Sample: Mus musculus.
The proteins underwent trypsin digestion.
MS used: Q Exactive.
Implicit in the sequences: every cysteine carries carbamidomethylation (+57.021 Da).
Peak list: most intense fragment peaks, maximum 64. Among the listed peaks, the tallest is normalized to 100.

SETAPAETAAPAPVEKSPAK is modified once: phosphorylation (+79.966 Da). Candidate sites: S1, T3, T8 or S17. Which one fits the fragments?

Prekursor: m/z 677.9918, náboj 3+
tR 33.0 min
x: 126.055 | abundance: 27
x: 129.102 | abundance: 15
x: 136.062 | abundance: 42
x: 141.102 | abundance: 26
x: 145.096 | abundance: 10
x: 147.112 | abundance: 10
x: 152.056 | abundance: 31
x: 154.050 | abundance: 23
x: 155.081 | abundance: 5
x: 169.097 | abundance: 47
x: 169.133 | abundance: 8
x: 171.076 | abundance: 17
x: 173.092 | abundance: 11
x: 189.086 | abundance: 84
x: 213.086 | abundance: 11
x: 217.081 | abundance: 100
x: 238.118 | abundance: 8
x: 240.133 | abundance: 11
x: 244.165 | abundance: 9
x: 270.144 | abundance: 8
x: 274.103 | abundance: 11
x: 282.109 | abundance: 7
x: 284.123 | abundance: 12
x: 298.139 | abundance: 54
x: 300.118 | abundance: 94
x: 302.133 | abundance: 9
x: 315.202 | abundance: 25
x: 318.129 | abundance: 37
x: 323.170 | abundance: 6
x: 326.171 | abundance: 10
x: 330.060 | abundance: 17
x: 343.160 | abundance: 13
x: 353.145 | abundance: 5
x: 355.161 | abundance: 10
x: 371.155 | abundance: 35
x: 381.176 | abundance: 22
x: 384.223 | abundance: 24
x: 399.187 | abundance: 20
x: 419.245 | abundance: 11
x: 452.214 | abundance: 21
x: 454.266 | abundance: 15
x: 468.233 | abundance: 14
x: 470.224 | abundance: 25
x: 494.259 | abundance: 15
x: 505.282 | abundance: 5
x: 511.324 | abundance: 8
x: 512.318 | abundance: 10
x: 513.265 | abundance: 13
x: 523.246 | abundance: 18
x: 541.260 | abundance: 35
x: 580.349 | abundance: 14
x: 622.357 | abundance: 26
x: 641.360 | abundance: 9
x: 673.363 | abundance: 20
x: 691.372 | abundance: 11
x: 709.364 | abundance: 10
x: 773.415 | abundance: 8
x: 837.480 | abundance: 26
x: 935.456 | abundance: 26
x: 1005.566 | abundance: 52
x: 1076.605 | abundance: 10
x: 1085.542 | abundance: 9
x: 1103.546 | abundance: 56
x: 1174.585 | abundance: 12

The ions y8 2+ at 468.233, y8 at 935.456 and y10 at 1103.546 fit S17 and not T8. The signal assigned to b3 at 318.129, y8 at 935.456 and y10 at 1103.546 is compatible with S17 and not with T3. The signal assigned to b2 at 217.081, b3 at 318.129 and y10 at 1103.546 is compatible with S17 and not with S1. Site assignment: S17 (SETAPAETAAPAPVEKS(+79.97)PAK).

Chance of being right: 0.99
Peaks accounted for: 129.10 y1-H2O | 141.10 internal AP-CO | 145.10 internal TA-CO | 147.11 y1 | 155.08 internal TA-H2O | 169.10 internal AP | 173.09 internal TA | 189.09 a2 | 217.08 b2 | 240.13 internal APA | 270.14 internal TAP | 284.12 internal ETA-H2O | 298.14 internal PAE | 300.12 b3-H2O | 302.13 internal ETA | 315.20 y3 | 318.13 b3 | 326.17 internal PVE | 371.16 b4-H2O | 384.22 y4-H3PO4 | 399.19 internal ETAP | 419.25 y8-H3PO4 2+ | 454.27 internal PVEK | 468.23 y8 2+ | 470.22 internal PAETA | 494.26 internal PAPVE | 512.32 y5-H3PO4 | 541.26 internal PAETAA | 622.36 internal PAPVEK | 641.36 y6-H3PO4 | 773.42 y16-H3PO4 2+ | 837.48 y8-H3PO4 | 935.46 y8 | 1005.57 y10-H3PO4 | 1076.61 y11-H3PO4 | 1085.54 y10-H2O | 1103.55 y10 | 1174.59 y11